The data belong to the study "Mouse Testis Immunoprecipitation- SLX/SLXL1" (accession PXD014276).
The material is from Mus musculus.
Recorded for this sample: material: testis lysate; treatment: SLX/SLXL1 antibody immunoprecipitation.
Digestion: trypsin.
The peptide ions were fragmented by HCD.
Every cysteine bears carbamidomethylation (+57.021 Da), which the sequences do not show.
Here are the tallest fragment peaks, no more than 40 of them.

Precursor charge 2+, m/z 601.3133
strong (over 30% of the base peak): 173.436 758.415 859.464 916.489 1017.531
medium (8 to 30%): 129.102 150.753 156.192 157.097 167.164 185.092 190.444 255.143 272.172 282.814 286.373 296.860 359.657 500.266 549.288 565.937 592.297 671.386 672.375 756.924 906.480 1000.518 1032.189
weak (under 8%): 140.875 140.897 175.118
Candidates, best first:
- SPTGTSASQLPR (99%)
Modifications: none | Elemental formula: C49H84N16O19 | Monoisotopic mass: 1200.6099 Da | Mass error: +1.8 ppm | Intensity explained: 56% | Cleavages seen: 7 of 11 | Precursor neutral mass: 1200.612 Da | Stretches of unproven order: S1-P2, A7-L10
Peak identities: 175.118: y1, 272.172: y2, 671.386: y6, 758.415: y7, 859.464: y8, 916.489: y9, 1017.531: y10, 185.092: b2, 255.143: y2-NH3, 1000.518: y10-NH3, 500.266: y10-H2O++, 549.288: y11-NH3++, 157.097: a2